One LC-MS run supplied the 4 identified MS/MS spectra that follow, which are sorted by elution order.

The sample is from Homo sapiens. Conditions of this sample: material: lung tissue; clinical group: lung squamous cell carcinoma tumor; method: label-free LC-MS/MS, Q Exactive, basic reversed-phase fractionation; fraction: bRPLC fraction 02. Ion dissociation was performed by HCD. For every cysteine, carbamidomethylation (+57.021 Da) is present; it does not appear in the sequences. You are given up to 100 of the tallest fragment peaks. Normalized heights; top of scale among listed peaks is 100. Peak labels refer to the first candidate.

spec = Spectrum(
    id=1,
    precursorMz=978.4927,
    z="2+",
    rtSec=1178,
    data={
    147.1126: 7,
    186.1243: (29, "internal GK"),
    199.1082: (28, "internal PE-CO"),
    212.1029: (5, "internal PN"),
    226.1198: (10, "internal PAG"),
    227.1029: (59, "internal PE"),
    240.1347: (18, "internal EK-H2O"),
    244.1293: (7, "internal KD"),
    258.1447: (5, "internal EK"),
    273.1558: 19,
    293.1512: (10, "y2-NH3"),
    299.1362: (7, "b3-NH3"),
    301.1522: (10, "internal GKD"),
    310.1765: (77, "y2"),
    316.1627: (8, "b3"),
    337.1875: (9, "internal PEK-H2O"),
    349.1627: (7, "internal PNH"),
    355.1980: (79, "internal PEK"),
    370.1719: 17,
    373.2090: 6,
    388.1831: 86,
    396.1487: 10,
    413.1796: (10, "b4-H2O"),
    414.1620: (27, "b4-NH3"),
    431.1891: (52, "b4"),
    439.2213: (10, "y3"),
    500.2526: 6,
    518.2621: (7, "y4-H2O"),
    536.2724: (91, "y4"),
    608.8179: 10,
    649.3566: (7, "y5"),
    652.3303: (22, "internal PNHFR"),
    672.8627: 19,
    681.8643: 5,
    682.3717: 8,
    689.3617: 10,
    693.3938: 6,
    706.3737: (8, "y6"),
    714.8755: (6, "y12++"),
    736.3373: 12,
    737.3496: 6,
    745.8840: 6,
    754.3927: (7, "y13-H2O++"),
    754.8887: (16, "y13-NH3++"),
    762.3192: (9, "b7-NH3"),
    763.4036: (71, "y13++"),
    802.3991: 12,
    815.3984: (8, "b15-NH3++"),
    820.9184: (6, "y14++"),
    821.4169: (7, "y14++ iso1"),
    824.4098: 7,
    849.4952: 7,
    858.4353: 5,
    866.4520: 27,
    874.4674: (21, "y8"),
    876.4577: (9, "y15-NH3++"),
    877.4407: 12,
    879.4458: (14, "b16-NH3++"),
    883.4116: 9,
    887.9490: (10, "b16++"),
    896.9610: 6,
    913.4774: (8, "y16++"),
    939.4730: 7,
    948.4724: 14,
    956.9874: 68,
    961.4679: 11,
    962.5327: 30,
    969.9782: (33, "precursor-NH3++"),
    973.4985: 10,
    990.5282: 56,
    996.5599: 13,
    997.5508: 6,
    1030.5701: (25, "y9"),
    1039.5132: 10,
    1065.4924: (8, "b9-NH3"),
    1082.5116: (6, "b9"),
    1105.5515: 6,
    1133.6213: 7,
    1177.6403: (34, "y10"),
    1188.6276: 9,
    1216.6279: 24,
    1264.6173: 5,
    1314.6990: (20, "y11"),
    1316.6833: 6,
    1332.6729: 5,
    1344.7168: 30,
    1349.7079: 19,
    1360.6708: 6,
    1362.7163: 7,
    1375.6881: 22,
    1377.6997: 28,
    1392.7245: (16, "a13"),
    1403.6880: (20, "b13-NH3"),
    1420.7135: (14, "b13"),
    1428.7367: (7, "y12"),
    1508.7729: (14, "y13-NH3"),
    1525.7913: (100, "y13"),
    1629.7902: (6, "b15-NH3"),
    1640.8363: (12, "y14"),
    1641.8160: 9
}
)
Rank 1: (+43.01)-SGKDPNHFRPAGLPEKY
Reliability: 99%
Molecular formula: C87H130N26O26 | Error: +3.0 ppm | Matched intensity: 61% | Bonds covered: 14 of 16 | Order not fixed by the main ion series: G2-K3, P10-A11

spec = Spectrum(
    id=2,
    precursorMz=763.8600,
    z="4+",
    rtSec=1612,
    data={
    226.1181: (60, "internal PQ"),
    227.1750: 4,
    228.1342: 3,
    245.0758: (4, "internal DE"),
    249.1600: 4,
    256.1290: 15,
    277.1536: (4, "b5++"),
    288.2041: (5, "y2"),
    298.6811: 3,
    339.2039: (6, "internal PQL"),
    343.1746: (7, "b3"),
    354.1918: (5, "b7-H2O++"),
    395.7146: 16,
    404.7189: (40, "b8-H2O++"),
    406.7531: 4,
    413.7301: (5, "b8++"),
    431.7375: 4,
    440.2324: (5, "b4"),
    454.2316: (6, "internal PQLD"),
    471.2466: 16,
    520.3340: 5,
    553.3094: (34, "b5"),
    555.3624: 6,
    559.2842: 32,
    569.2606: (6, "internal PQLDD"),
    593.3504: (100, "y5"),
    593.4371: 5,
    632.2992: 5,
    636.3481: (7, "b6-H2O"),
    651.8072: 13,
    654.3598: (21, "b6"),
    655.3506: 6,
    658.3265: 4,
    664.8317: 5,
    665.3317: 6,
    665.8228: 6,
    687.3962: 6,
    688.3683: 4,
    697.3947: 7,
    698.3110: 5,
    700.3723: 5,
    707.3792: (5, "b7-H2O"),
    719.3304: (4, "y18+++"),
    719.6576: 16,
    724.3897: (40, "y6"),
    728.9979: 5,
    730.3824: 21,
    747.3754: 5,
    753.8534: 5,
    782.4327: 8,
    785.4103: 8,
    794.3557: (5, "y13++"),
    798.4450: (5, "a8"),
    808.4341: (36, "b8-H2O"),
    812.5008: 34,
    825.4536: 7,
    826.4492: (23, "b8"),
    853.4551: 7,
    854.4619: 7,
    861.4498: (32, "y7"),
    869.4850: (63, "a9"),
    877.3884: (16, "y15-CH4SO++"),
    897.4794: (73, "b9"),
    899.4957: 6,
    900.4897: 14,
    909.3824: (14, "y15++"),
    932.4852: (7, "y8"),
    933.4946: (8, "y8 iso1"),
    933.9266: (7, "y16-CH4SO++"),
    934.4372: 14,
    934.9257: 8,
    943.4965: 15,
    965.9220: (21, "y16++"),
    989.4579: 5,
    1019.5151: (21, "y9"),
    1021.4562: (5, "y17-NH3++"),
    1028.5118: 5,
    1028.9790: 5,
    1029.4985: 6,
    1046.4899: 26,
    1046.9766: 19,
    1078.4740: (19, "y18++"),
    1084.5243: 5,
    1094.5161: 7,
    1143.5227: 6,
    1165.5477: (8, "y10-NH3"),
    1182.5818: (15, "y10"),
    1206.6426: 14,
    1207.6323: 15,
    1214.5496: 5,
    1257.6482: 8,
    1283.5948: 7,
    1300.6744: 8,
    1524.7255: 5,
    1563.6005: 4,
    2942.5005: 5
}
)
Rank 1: DRAPLTATAPQLDDEEM(+15.99)YSAHMPAHLR
Reliability: 99%
Molecular formula: C129H202N38O44S2 | Error: -2.3 ppm | Matched intensity: 59% | Bonds covered: 16 of 26 | Order not fixed by the main ion series: D1-A3, A7-T8, P10-Q11, E15-M17, P23-H25, L26-R27

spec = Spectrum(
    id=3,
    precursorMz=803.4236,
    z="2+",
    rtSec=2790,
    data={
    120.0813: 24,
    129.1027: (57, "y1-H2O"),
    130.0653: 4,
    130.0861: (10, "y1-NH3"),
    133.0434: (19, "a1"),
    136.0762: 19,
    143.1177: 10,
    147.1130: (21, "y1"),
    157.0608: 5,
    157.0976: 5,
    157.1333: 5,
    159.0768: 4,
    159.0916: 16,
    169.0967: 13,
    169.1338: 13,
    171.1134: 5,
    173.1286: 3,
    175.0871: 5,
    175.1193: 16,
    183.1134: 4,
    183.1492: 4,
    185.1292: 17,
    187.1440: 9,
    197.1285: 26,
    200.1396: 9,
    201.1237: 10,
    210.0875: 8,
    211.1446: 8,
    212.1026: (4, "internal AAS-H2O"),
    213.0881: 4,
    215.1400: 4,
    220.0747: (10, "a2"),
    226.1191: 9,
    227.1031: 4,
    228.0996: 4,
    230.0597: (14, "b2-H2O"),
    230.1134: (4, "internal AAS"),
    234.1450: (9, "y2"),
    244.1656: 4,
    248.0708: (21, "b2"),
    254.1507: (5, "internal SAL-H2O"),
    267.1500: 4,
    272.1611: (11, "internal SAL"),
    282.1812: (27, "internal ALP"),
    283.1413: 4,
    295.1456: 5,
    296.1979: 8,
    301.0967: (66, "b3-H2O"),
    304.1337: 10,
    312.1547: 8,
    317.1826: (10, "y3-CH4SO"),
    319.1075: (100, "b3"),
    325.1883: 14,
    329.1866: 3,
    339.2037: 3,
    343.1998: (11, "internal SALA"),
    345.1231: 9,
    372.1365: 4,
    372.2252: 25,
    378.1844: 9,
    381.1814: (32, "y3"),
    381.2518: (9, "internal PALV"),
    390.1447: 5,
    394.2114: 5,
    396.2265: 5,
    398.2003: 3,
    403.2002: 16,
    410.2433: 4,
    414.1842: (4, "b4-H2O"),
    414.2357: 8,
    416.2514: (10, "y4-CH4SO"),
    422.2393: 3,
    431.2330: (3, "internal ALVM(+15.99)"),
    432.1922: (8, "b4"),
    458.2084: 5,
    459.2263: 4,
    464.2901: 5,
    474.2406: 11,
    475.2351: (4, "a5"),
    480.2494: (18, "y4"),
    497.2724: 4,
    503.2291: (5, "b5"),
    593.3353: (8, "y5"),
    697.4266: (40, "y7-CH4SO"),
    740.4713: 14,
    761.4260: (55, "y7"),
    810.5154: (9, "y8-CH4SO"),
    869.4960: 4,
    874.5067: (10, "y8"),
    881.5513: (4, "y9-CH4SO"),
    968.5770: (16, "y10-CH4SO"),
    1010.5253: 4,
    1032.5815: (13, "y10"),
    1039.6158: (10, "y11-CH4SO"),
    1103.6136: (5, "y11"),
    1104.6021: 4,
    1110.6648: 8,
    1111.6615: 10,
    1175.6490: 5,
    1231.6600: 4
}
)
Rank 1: CSALAASALPALVM(+15.99)SK
Reliability: 99%
Molecular formula: C68H120N18O22S2 | Error: +3.8 ppm | Matched intensity: 56% | Bonds covered: 12 of 15 | Order not fixed by the main ion series: C1-S2, S7-A8, P10-A11

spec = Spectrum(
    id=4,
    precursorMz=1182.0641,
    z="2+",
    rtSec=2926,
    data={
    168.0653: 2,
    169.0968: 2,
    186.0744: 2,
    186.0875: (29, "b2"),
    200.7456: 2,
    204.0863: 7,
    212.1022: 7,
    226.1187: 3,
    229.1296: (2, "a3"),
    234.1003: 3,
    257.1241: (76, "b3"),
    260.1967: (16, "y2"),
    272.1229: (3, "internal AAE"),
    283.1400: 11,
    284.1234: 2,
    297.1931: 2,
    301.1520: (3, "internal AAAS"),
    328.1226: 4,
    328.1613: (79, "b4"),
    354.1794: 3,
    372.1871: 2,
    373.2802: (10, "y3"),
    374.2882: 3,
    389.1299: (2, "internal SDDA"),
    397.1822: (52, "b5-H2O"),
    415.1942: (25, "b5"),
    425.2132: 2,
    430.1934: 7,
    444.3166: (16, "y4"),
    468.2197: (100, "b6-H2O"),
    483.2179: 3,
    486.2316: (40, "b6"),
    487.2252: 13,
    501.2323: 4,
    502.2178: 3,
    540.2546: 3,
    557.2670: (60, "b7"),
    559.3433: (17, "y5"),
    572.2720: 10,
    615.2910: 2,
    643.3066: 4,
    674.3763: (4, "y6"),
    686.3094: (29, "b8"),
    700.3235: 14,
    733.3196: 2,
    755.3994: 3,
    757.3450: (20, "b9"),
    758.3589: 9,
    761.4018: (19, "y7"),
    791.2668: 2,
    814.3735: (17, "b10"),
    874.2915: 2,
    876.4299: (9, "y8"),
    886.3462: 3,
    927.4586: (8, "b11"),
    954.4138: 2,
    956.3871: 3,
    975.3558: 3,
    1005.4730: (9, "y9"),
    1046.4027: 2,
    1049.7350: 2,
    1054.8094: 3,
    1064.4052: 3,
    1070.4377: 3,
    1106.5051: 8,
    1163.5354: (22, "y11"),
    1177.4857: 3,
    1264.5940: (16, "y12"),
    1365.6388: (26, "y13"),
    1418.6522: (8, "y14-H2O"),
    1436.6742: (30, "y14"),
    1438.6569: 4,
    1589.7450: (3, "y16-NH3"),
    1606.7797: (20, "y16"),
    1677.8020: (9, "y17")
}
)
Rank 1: (+43.01)-AAAASAAEAGIATTGTEDSDDALLK
Reliability: 99%
Molecular formula: C96H159N27O42 | Error: +0.0 ppm | Matched intensity: 81% | Bonds covered: 21 of 24 | Order not fixed by the main ion series: A1-A2, G15-T16, L24-K25